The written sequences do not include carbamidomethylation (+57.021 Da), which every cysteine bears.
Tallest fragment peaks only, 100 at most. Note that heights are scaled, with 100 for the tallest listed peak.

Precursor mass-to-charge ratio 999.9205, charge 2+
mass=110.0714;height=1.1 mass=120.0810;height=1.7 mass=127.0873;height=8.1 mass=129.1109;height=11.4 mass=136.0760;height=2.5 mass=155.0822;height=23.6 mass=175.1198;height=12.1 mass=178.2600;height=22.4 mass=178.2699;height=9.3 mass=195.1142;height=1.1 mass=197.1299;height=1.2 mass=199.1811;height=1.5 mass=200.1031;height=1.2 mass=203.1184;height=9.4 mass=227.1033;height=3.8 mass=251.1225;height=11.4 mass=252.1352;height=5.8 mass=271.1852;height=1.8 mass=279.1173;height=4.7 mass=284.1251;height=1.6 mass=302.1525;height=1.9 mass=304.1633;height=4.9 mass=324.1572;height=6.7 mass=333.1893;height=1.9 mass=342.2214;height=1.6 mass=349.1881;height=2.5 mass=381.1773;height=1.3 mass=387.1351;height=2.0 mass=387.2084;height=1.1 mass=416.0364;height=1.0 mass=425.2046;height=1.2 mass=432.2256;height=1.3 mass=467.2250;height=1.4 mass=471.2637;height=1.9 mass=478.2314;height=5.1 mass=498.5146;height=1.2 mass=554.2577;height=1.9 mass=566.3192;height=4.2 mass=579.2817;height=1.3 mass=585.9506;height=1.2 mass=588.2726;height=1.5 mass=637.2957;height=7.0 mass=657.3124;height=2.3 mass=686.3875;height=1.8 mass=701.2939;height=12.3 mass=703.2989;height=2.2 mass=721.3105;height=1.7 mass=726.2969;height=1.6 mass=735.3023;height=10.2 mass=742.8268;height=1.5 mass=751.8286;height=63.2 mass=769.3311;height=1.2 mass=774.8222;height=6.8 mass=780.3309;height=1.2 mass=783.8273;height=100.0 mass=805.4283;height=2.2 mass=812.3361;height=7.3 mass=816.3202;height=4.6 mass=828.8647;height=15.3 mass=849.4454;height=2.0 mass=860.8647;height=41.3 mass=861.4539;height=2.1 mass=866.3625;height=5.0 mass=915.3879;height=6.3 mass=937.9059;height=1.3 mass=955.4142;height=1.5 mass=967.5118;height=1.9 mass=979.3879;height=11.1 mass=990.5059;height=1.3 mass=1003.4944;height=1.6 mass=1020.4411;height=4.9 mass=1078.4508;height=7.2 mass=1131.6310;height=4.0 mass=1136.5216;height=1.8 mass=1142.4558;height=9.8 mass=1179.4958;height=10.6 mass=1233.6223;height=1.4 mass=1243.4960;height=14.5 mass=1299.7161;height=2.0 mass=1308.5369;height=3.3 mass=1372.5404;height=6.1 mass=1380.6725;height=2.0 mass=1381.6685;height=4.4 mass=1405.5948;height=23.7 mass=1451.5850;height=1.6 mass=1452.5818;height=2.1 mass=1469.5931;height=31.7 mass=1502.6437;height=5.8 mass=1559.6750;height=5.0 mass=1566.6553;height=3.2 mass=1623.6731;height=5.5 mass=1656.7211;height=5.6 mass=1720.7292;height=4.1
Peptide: FMPGPPETYYDM(+15.99)SYER
Estimated confidence: near certain
Could also be: none found
PTMs: oxidation on M12 | Error: +4.4 ppm | Bond coverage: 14 of 15 | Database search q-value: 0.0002 | Observed mass: 1997.826 Da | Order not shown by the fragments: F1-M2
Ions assigned:
mz,ion
120.0810,F immonium
127.0873,int(PG-CO)
136.0760,Y immonium
155.0822,int(PG)
175.1198,y1
195.1142,int(PP)
227.1033,int(PE)
251.1225,a2
252.1352,int(PGP)
279.1173,b2
304.1633,y2
324.1572,int(PPE)
349.1881,int(PGPP)
381.1773,int(GPPE)
425.2046,int(PPET)
467.2250,y3
478.2314,int(PGPPE)
554.2577,y4
579.2817,int(PGPPET)
588.2726,int(PPETY)
637.2957,y5-CH4SO
701.2939,y5
703.2989,y11-CH4SO++
726.2969,y11-H2O++
735.3023,y11++
751.8286,y12-CH4SO++
774.8222,y12-H2O++
783.8273,y12++
812.3361,y13++
816.3202,y6
828.8647,y14-CH4SO++
860.8647,y14++
915.3879,y7-CH4SO
979.3879,y7
1020.4411,b9
1078.4508,y8-CH4SO
1142.4558,y8
1179.4958,y9-CH4SO
1243.4960,y9
1308.5369,y10-CH4SO
1372.5404,y10
1405.5948,y11-CH4SO
1451.5850,y11-H2O
1452.5818,y11-NH3
1469.5931,y11
1502.6437,y12-CH4SO
1559.6750,y13-CH4SO
1566.6553,y12
1623.6731,y13
1656.7211,y14-CH4SO
1720.7292,y14

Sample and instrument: The sample material stems from Rhizobium etli CFN 42. Cells lysed in urea/CHAPS, reduced, alkylated with IAA, ethanol-precipitated, lysines chemically acetylated, trypsin-digested, SDC removed; nano-LC-MS/MS on Orbitrap, MaxQuant label-free identification. Conditions of this sample: strain: CFN42; material: bacteroids from root nodules; setting: symbiosis with Phaseolus vulgaris; time: 18 days post-inoculation. The protease here was trypsin. Measured on LTQ (HCD).